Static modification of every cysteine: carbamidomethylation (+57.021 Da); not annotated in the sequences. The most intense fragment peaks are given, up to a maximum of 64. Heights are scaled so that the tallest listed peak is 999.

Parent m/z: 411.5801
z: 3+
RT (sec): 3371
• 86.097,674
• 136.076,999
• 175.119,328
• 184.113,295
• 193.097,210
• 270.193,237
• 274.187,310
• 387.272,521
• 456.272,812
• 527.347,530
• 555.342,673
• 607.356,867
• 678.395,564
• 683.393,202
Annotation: {"y(1)": 175.119, "y(2)": 274.187, "y(3)": 387.272, "y(5)": 607.356, "y(6)": 678.395, "b(2)": 270.193, "b(3)": 456.272, "b(4)": 555.342, "b(6)": 683.393, "a(4)": 527.347, "imm L/I": 86.097, "imm Y": 136.076}
Peptide candidates: {"RIWVAGYIVR": "almost certain, 99%"}
Error: -0.4 ppm
Intensity explained: 93%
Stretches of unproven order: R1-I2

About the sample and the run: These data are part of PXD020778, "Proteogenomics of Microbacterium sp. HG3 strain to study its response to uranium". Taxonomy: Microbacterium sp. Experimental condition: strain: HG3. Proteins were cut into peptides with trypsin. MS/MS acquired on Q Exactive HF.